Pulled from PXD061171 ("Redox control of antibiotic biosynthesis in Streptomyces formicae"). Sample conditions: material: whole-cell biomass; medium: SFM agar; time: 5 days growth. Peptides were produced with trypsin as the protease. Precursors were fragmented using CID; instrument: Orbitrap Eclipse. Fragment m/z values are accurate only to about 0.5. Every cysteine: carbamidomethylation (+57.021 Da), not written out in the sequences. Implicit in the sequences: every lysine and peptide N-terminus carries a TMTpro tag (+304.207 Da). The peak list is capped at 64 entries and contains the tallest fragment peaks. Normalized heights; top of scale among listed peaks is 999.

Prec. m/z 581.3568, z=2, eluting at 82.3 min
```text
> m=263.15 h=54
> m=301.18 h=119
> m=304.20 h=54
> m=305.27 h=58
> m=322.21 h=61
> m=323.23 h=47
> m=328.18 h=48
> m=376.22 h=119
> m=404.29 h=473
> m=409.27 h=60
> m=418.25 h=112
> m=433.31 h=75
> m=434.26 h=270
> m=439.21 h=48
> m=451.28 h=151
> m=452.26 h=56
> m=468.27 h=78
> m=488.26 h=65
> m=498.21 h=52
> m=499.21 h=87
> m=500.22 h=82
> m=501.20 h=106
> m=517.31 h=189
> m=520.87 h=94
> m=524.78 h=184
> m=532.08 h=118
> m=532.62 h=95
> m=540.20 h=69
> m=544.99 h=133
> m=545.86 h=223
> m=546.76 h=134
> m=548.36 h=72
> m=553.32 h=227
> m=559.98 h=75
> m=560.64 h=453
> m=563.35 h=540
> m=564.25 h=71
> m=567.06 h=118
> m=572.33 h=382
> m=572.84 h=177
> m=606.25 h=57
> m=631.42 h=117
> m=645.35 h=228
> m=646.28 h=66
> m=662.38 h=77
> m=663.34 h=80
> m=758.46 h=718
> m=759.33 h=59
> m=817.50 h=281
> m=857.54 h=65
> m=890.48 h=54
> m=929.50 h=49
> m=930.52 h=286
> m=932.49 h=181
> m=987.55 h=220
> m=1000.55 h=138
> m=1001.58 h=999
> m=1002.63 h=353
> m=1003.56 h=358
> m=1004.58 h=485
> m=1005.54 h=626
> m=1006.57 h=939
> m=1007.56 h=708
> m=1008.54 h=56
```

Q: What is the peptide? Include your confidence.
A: VLGGWLGR (prob. 99%)

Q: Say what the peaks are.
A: 645.35 y6, 758.46 y7, 404.29 b1, 517.31 b2, 631.42 b4, 817.50 b5, 930.52 b6, 987.55 b7, 328.18 y3-NH3, 376.22 a1, 572.33 prec-H2O^2+, 646.28 y6 isotope, 759.33 y7 isotope